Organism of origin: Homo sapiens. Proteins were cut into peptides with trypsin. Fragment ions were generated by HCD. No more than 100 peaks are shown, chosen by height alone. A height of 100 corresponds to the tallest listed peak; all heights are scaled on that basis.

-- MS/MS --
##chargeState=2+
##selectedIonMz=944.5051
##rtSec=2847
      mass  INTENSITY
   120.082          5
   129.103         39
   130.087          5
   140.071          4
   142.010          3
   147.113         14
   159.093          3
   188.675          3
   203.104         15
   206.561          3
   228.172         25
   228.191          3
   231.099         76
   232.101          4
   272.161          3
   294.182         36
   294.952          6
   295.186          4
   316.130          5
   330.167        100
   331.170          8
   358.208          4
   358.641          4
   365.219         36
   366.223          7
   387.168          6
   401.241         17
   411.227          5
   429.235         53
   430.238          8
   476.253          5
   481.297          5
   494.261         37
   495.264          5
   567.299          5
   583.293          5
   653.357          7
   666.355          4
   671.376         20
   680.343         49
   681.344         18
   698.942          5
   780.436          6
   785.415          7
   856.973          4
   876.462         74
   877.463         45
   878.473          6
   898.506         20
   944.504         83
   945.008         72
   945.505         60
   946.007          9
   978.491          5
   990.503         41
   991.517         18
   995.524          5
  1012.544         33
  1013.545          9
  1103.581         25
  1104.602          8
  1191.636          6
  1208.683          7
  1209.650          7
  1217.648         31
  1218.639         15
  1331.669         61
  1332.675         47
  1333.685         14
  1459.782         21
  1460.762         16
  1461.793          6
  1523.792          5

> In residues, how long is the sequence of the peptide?
A total of 16 residues.

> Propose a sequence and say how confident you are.
TEVVKNNLNPVWEAFK, secure, 99%

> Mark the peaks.
imm F at 120.082, y1-H2O at 129.103, y1-NH3 at 130.087, y1 at 147.113, imm W at 159.093, a2 at 203.104, int(VK) at 228.172, b2 at 231.099, b2+i at 232.101, y2 at 294.182, y2+i at 295.186, int(WE) at 316.130, b3 at 330.167, b3+i at 331.170, y3 at 365.219, y3+i at 366.223, int(WEA) at 387.168, a4 at 401.241, b4-H2O at 411.227, b4 at 429.235, b4+i at 430.238, y4-H2O at 476.253, y4 at 494.261, y4+i at 495.264, int(PVWEA) at 583.293, b6-H2O at 653.357, b6 at 671.376, y5 at 680.343, y5+i at 681.344, b7 at 785.415, y7 at 876.462, y7+i at 877.463, y7+2i at 878.473, b8 at 898.506, precursor^2 at 944.504, precursor^2+i at 945.008, precursor^2+2i at 945.505, precursor^2+3i at 946.007, y8 at 990.503, b9-NH3 at 995.524, b9 at 1012.544, b9+i at 1013.545, y9 at 1103.581, b11-NH3 at 1191.636, b11 at 1208.683, y10 at 1217.648, y11 at 1331.669, y11+i at 1332.675, y11+2i at 1333.685, y12 at 1459.782, b13 at 1523.792

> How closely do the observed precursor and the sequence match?
Expected m/z 944.5018; deviation +3.5 ppm.

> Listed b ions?
b2, b3, b4, b6, b7, b8, b9, b11 and b13.

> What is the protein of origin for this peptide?
Copine-7 (CPNE7, Q9UBL6), residues 271 to 286.